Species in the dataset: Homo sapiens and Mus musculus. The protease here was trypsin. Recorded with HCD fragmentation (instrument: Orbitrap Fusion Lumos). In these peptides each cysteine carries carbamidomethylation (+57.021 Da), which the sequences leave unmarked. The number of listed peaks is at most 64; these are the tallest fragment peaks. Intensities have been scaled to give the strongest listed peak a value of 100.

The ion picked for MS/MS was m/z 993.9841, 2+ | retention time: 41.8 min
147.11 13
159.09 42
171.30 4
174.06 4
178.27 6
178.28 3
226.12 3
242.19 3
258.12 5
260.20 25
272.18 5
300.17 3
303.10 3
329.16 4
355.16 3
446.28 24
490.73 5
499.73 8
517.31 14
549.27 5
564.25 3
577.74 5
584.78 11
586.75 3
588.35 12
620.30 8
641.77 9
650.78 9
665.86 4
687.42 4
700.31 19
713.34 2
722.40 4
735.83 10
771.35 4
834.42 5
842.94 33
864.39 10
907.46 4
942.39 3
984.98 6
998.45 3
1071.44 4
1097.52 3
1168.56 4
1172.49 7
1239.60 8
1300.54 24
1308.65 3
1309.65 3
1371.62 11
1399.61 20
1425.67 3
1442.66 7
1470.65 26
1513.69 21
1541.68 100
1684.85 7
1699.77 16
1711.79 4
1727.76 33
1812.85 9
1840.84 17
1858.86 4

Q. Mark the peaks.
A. 147.11 y(1) +K, 260.20 y(2) +L, 446.28 y(3) +W, 517.31 y(4) +A, 588.35 y(5) +A, 687.42 y(6) +V, 665.86 y(11)++, 1684.85 y(14) +PQE, 842.94 y(14)++, 907.46 y(15)++ +E, 174.06 b(1) +[Acetyl]-M, 303.10 b(2) +E, 942.39 b(7), 1071.44 b(8) +E, 1172.49 b(9) +T, 586.75 b(9)++, 1300.54 b(10) +Q, 650.78 b(10)++, 1399.61 b(11) +V, 700.31 b(11)++, 1470.65 b(12) +A, 735.83 b(12)++, 1541.68 b(13) +A, 771.35 b(13)++, 1727.76 b(14) +W, 864.39 b(14)++, 1840.84 b(15) +L, 242.19 y(2)-H2O, 834.42 y(14)-NH3++, 577.74 b(9)-H2O++, 641.77 b(10)-H2O++, 1371.62 a(11), 1442.66 a(12), 1513.69 a(13), 1699.77 a(14), 1812.85 a(15), 984.98 precursor-H2O++, 226.12 int. PQ, 258.12 int. AW, 272.18 int. WL-CO, 300.17 int. WL, 329.16 int. AAW, 355.16 int. EPQ, 159.09 Imm-W

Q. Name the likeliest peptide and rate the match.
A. [Acetyl]-MEPQEERETQVAAWLK [0.99]

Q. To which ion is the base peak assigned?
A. The peak at m/z 1541.68 is assigned to b(13), which represents the first 13 residues (MEPQEERETQVAA), charge 1+.

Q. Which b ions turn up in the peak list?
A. b1, b2, b7, b8, b9, b10, b11, b12, b13, b14 and b15.

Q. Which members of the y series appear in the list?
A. y1, y2, y3, y4, y5, y6, y11, y14 and y15.

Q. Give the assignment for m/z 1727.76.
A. What appears at m/z 1727.76 is b(14), namely the first 14 residues (MEPQEERETQVAAW), charge 1+.